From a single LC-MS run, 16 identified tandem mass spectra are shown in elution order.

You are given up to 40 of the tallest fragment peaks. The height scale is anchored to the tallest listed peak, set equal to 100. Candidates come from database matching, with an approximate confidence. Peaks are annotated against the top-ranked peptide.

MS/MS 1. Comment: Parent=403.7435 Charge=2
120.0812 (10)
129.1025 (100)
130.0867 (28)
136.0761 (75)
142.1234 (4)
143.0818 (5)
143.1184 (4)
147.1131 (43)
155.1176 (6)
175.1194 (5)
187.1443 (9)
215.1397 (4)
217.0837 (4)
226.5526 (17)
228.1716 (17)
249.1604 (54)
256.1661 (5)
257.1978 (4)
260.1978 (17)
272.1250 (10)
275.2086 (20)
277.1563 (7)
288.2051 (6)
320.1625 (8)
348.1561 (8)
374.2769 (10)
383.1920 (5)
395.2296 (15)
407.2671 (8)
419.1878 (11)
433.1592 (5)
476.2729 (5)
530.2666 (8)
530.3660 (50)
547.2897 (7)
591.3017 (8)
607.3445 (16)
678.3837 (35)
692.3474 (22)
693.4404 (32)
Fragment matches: 147.1131 (y1 +K); 260.1978 (y2 +I); 407.2671 (y3 +F); 607.3445 (y5 +AE); 678.3837 (y6 +A); 547.2897 (b5); 129.1025 (y1-H2O); 130.0867 (y1-NH3); 383.1920 (b4-NH3); 530.2666 (b5-NH3); 395.2296 (precursor-NH3 2+); 272.1250 (int AAE); 348.1561 (int AEF); 120.0812 (F immonium)
Peptide call: KAAEFIK (confidence 99%)
Cleavages seen: 5 of 6

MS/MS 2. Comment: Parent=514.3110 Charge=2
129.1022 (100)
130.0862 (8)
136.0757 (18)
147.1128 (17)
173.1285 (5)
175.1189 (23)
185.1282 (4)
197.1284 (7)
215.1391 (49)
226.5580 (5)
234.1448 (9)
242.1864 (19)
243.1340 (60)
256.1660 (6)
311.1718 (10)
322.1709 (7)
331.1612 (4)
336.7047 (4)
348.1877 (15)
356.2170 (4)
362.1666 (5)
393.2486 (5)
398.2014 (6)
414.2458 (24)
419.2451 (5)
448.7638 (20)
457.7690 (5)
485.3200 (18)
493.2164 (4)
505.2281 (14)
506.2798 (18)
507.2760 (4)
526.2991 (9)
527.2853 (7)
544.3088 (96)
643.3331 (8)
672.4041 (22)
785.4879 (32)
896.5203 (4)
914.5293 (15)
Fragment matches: 147.1128 (y1 +K); 234.1448 (y2 +S); 348.1877 (y3 +N); 544.3088 (y5 +PV); 672.4041 (y6 +K); 336.7047 (y6 2+); 785.4879 (y7 +L); 393.2486 (y7 2+); 914.5293 (y8 +E); 457.7690 (y8 2+); 243.1340 (b2 +IE); 356.2170 (b3 +L); 129.1022 (y1-H2O); 130.0862 (y1-NH3); 331.1612 (y3-NH3); 526.2991 (y5-H2O); 527.2853 (y5-NH3); 896.5203 (y8-H2O); 448.7638 (y8-H2O 2+); 215.1391 (a2); 197.1284 (int PV); 242.1864 (int LK); 311.1718 (int PVN); 398.2014 (int PVNS)
Peptide call: IELKPVNSK (confidence 99%)
Cleavages seen: 7 of 8

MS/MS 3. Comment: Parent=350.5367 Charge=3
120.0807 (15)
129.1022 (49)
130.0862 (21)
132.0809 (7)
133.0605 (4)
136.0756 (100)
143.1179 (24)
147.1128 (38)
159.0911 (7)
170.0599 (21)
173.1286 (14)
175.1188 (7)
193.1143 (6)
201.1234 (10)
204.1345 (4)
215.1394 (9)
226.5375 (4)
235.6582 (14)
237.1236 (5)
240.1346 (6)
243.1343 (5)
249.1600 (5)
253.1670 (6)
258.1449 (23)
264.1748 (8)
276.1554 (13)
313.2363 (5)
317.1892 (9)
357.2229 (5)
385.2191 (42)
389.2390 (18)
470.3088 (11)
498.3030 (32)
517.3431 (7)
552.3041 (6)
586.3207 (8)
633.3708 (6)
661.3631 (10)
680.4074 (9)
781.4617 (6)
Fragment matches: 147.1128 (y1 +K); 276.1554 (y2 +E); 389.2390 (y3 +L); 552.3041 (y4 +Y); 385.2191 (b3 +IRD); 193.1143 (b3 2+); 498.3030 (b4 +L); 661.3631 (b5 +Y); 129.1022 (y1-H2O); 130.0862 (y1-NH3); 258.1449 (y2-H2O); 253.1670 (b2-NH3); 357.2229 (a3); 470.3088 (a4); 633.3708 (a5); 215.1394 (int LE-CO); 243.1343 (int LE); 136.0756 (Y immonium)
Peptide call: IRDLYLEK (confidence 99%)
Cleavages seen: 5 of 7

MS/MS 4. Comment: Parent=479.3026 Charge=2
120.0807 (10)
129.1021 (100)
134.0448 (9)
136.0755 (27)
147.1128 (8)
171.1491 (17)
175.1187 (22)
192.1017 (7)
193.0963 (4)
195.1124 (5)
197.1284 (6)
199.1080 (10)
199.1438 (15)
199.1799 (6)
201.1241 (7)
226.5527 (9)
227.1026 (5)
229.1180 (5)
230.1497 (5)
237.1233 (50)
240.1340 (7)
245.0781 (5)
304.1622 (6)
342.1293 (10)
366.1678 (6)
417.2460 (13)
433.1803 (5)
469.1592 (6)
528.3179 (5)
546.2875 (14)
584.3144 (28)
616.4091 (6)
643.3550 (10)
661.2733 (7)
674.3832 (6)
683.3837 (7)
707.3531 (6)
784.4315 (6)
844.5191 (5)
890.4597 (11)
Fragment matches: 147.1128 (y1 +K); 616.4091 (y5); 844.5191 (y7 +DI); 229.1180 (b2 +LD); 129.1021 (y1-H2O); 201.1241 (a2)
Peptide call: LDIVEKLK (confidence 90%)
Cleavages seen: 4 of 7

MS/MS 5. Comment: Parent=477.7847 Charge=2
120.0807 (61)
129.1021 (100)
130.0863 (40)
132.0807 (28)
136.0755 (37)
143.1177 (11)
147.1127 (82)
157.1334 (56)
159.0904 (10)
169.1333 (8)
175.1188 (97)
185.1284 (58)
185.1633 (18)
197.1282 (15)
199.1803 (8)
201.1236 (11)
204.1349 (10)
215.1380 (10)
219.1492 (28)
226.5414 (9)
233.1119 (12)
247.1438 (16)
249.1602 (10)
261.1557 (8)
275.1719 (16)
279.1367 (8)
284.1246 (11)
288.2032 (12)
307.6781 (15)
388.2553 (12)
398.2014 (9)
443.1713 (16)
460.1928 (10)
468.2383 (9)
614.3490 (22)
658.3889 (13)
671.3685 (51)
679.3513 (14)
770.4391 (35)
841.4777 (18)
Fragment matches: 147.1127 (y1 +K); 204.1349 (y2 +G); 275.1719 (y3 +A); 388.2553 (y4 +L); 614.3490 (y6 +PE); 307.6781 (y6 2+); 671.3685 (y7 +G); 770.4391 (y8 +V); 841.4777 (y9 +A); 185.1284 (b2 +LA); 129.1021 (y1-H2O); 130.0863 (y1-NH3); 157.1334 (a2); 284.1246 (int GPE)
Peptide call: LAVGPELAGK (confidence 99%)
Cleavages seen: 8 of 9

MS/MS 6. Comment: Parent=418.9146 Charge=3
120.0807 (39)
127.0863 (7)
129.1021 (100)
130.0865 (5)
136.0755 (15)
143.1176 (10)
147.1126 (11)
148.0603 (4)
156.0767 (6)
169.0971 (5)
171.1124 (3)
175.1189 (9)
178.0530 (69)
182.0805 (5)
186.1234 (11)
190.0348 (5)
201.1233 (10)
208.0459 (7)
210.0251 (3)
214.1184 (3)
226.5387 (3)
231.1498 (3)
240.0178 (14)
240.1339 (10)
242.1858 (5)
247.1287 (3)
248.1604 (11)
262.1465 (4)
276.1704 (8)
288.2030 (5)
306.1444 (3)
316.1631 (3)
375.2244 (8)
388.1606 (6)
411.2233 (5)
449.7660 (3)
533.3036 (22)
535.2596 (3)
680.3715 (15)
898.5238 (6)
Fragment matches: 148.0603 (y1 +E); 247.1287 (y2 +V); 375.2244 (y3 +K); 898.5238 (y8); 449.7660 (y8 2+); 201.1233 (a2)
Peptide call: VEKPALEIKVE (confidence 90%)
Cleavages seen: 4 of 10

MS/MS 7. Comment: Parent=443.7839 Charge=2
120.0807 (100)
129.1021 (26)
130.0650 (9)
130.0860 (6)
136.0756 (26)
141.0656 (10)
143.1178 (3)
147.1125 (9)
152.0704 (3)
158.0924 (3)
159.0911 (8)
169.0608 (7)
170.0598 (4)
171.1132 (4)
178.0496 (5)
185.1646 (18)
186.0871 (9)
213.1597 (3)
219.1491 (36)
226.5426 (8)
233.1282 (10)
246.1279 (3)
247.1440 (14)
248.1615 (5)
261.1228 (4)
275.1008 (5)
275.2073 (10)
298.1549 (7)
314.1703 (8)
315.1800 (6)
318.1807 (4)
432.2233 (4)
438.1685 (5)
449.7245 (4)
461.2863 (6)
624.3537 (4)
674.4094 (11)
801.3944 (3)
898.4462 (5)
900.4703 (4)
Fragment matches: 147.1125 (y1 +K); 248.1615 (y2 +T); 674.4094 (y6); 213.1597 (b2 +VI); 129.1021 (y1-H2O); 130.0860 (y1-NH3); 185.1646 (a2)
Peptide call: VIAELITK (confidence 90%)
Cleavages seen: 3 of 7

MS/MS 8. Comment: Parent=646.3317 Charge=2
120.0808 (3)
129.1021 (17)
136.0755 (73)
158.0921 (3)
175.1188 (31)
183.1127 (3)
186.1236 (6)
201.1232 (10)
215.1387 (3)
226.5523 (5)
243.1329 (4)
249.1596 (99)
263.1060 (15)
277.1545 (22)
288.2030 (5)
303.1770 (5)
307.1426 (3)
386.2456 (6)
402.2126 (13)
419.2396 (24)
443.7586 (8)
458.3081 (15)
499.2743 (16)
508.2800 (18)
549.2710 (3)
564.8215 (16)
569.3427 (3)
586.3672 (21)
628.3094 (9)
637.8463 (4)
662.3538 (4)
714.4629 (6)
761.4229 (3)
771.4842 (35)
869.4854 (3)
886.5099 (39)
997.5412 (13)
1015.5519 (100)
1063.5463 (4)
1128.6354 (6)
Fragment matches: 307.1426 (y2 +C(+57.02)K); 549.2710 (y4 +EL); 662.3538 (y5 +I); 761.4229 (y6 +V); 1063.5463 (y9 +SSQ); 129.1021 (y1-H2O); 201.1232 (a2)
Peptide call: EVSSQVIELC(+57.02)K (confidence 90%)
Cleavages seen: 5 of 10

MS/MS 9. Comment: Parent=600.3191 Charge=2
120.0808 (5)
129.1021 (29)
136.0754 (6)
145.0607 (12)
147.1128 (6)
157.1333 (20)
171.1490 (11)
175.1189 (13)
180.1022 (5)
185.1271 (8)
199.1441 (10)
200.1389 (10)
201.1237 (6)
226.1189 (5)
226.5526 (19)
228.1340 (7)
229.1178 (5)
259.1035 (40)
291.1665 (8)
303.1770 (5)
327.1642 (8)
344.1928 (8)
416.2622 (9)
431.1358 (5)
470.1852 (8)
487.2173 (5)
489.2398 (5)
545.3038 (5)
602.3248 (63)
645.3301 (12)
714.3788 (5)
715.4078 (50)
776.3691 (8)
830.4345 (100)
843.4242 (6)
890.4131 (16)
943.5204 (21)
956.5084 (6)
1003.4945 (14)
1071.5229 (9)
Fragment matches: 147.1128 (y1 +K); 291.1665 (y3 +GS); 714.3788 (y6 +YFL); 843.4242 (y7 +E); 956.5084 (y8 +I); 129.1021 (y1-H2O); 226.1189 (b2-H2O); 120.0808 (F immonium); 136.0754 (Y immonium)
Peptide call: KDIEYFLGSK (confidence 90%)
Cleavages seen: 5 of 9

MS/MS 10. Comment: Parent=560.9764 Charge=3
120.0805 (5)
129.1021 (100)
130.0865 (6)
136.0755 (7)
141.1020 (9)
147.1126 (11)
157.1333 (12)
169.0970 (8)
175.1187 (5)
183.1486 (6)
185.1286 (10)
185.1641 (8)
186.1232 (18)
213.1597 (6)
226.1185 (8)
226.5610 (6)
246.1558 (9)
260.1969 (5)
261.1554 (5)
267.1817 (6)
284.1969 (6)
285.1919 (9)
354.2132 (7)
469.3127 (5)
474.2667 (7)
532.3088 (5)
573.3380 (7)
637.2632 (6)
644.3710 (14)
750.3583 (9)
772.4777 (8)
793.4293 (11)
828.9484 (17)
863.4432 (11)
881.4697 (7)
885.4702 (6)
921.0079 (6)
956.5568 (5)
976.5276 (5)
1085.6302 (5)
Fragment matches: 147.1126 (y1 +K); 261.1554 (y2 +N); 532.3088 (y5 +SAL); 881.4697 (y8 +SYV); 129.1021 (y1-H2O); 130.0865 (y1-NH3); 136.0755 (Y immonium)
Peptide call: KVSEDLKSYVSALNK (confidence 90%)
Cleavages seen: 4 of 14

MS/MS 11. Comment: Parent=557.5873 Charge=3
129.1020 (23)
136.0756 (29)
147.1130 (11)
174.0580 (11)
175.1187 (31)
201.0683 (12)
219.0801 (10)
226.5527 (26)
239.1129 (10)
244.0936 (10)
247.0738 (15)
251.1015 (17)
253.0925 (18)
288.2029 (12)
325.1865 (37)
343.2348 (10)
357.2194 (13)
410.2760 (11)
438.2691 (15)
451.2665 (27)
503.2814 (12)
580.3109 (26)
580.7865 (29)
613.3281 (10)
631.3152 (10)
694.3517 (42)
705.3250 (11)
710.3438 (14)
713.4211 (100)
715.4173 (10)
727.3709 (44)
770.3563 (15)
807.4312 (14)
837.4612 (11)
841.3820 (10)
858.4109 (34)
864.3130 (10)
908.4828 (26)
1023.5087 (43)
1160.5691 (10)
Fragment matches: 175.1187 (y1 +R); 288.2029 (y2 +I); 451.2665 (y3 +Y); 580.3109 (y4 +E); 694.3517 (y5 +N); 807.4312 (y6 +L); 908.4828 (y7 +T); 1023.5087 (y8 +D); 1160.5691 (y9 +H); 580.7865 (y9 2+); 631.3152 (y10 2+ +T); 770.3563 (y12 2+ +DY); 247.0738 (b2 +MD); 864.3130 (b7); 219.0801 (a2); 239.1129 (int TH); 244.0936 (int NE); 253.0925 (int HD); 136.0756 (Y immonium)
Peptide call: MDYTHDTLNEYIR (confidence 99%)
Cleavages seen: 12 of 12
Likely also present: KAENIGNMVPLNIEK/3 at m/z 557.30, with 147.1130 (y1); 503.2814 (y4); 613.3281 (b6); 713.4211 (y6); 727.3709 (b7); 858.4109 (b8)

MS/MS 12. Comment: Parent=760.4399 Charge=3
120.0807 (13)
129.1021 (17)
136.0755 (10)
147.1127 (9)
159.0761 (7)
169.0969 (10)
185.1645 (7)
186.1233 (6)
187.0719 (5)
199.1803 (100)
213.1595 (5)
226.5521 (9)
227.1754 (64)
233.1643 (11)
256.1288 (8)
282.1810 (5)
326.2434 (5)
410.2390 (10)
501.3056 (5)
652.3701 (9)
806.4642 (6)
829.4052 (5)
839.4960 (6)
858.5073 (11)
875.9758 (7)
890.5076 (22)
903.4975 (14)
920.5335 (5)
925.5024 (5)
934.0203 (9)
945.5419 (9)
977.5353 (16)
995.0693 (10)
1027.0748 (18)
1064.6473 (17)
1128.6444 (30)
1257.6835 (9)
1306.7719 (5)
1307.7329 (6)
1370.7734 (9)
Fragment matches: 147.1127 (y1 +K); 903.4975 (y8); 1128.6444 (y10 +PK); 1257.6835 (y11 +E); 1370.7734 (y12 +L); 806.4642 (y14 2+ +LQ); 890.5076 (y16 2+ +PA); 934.0203 (y17 2+ +S); 977.5353 (y18 2+ +S); 1027.0748 (y19 2+ +V); 227.1754 (b2 +LI); 326.2434 (b3 +V); 129.1021 (y1-H2O); 839.4960 (y8-CH4SO); 1064.6473 (y10-CH4SO); 1306.7719 (y12-CH4SO); 858.5073 (y16-CH4SO 2+); 925.5024 (y17-NH3 2+); 945.5419 (y18-CH4SO 2+); 995.0693 (y19-CH4SO 2+); 199.1803 (a2); 169.0969 (int PA); 185.1645 (int IV-CO); 213.1595 (int IV); 256.1288 (int SPA); 282.1810 (int PAL); 410.2390 (int PALQ); 652.3701 (int PALQLE)
Peptide call: LIVSSPALQLEPKPSQIAM(+15.99)LK (confidence 99%)
Cleavages seen: 10 of 20

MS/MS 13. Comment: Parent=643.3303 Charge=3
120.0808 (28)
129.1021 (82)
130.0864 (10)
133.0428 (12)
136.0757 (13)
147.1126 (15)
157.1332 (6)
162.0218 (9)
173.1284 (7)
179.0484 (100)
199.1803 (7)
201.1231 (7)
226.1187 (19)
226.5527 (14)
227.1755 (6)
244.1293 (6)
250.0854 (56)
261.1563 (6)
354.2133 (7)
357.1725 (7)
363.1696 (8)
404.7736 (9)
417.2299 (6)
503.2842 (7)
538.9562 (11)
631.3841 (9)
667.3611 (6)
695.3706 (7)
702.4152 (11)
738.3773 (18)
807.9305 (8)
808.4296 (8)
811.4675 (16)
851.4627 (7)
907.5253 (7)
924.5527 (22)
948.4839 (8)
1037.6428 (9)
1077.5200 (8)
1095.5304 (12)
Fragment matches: 147.1126 (y1 +K); 261.1563 (y2 +N); 503.2842 (y4 +EL); 631.3841 (y5 +K); 702.4152 (y6 +A); 417.2299 (y7 2+ +M); 948.4839 (y8 +D); 1077.5200 (y9 +E); 695.3706 (y12 2+ +KAI); 807.9305 (y14 2+ +PQ); 538.9562 (y14 3+); 738.3773 (b7); 851.4627 (b8 +I); 1095.5304 (b10 +ED); 129.1021 (y1-H2O); 130.0864 (y1-NH3); 244.1293 (y2-NH3); 354.2133 (int PQK); 808.4296 (y14 2+ isotope)
Peptide call: (-17.03)-QTTPQKAIEDMAKELNK (confidence 99%)
Cleavages seen: 11 of 16
Likely also present: IKNIVNEILAC(+57.02)/2 at m/z 643.86, with 179.0484 (y1); 250.0854 (y2); 363.1696 (y3); 811.4675 (b7); 924.5527 (b8); 1037.6428 (b9)

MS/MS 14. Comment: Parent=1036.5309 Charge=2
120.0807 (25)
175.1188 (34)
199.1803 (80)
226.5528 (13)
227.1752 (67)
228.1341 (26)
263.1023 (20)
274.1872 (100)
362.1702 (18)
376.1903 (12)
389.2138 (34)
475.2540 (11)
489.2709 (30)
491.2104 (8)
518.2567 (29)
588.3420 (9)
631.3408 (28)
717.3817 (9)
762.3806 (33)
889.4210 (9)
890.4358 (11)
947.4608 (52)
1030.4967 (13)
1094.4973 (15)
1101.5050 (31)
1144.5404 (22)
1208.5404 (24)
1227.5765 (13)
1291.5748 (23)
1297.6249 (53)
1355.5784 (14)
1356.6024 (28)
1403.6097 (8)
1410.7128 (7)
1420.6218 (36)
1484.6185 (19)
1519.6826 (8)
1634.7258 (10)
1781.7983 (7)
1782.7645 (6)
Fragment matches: 588.3420 (y6); 717.3817 (y7 +E); 889.4210 (y9 +GD); 1101.5050 (y11 +PD); 1297.6249 (y13 +PV); 1410.7128 (y14 +L); 228.1341 (b2 +VQ); 120.0807 (F immonium)
Peptide call: VQVSFTLPVPDGDEAVEAAK (confidence 90%)
Cleavages seen: 7 of 19
Likely also present: LIFDVEM(+15.99)NM(+15.99)GQMLEDVR/2 at m/z 1036.48, with 175.1188 (y1); 227.1752 (b2); 274.1872 (y2); 389.2138 (y3); 489.2709 (b4); 518.2567 (y4); 631.3408 (y5); 762.3806 (y6); 890.4358 (y7); 947.4608 (y8); 1094.4973 (y9); 1208.5404 (y10); 1355.5784 (y11); 1484.6185 (y12)

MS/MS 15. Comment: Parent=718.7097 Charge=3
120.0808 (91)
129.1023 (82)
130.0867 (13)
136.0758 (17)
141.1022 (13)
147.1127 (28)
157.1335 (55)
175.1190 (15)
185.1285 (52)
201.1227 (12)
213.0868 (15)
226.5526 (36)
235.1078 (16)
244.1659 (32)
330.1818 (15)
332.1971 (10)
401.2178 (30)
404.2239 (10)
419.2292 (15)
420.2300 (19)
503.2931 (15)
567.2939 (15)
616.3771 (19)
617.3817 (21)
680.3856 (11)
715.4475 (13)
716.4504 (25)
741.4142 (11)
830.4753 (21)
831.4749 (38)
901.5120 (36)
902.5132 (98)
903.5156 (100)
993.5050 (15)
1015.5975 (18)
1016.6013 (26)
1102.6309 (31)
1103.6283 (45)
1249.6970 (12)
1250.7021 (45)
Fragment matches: 147.1127 (y1 +K); 420.2300 (y3 +C(+57.02)I); 567.2939 (y4 +F); 680.3856 (y5 +I); 1250.7021 (y10); 741.4142 (y13 2+ +SGS); 993.5050 (y17 2+); 129.1023 (y1-H2O); 130.0867 (y1-NH3); 141.1022 (a2); 120.0808 (F immonium)
Peptide call: APDEFLSGSTKDLLIFC(+57.02)IK (confidence 90%)
Cleavages seen: 7 of 18

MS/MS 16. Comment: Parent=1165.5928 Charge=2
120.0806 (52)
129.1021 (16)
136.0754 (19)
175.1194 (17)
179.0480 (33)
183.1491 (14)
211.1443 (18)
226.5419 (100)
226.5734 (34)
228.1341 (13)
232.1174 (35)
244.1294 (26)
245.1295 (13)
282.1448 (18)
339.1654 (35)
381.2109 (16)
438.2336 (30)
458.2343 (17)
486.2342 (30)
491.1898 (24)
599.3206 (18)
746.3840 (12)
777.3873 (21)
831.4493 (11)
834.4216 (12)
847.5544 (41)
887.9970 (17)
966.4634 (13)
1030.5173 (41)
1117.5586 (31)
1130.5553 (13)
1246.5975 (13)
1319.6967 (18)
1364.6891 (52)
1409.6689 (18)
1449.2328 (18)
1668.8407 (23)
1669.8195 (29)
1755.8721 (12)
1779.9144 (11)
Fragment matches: 599.3206 (y5); 746.3840 (y6 +F); 966.4634 (y8 +GY); 1668.8407 (y14); 1755.8721 (y15 +S); 228.1341 (b3 +IGG); 1364.6891 (b13); 129.1021 (y1-H2O); 777.3873 (y13-H2O 2+); 120.0806 (F immonium); 136.0754 (Y immonium)
Peptide call: IGGFSLSPITDLYGYFTFGFK (confidence 90%)
Cleavages seen: 6 of 20

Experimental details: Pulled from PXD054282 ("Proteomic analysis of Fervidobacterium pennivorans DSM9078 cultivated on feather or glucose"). Species of origin: Fervidobacterium pennivorans DSM 9078. Digestion of the proteins employed trypsin. Mass spectrometer used: Orbitrap Exploris 480.